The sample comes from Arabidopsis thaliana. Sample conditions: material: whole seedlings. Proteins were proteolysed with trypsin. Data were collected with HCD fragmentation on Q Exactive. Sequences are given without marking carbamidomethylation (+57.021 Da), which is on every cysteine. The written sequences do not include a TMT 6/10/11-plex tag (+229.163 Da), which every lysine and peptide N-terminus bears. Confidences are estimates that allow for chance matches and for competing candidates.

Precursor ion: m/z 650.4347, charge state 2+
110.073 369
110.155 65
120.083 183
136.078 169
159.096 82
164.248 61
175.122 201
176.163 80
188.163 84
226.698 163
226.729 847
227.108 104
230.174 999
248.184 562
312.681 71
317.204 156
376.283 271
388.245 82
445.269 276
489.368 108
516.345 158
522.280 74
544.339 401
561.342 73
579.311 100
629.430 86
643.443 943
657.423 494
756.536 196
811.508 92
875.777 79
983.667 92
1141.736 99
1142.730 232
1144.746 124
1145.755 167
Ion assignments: [(376.283, "y1"), (489.368, "y2"), (643.443, "y4"), (756.536, "y5"), (983.667, "y8"), (317.204, "b1"), (388.245, "b2"), (445.269, "b3"), (544.339, "b4"), (657.423, "b5"), (811.508, "b7"), (516.345, "a4"), (629.430, "a5"), (230.174, "cleaved tag")]
Rank 1: SAGVLPGIK (99%)
Modified residues: only the fixed ones
Calculated monoisotopic mass: 1298.8328 Da
Precursor error: +17.0 ppm
Share of listed intensity explained: 52%
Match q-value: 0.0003
Species: Arabidopsis thaliana
Observed mass: 1298.855 Da
Order taken from the database: P6-G7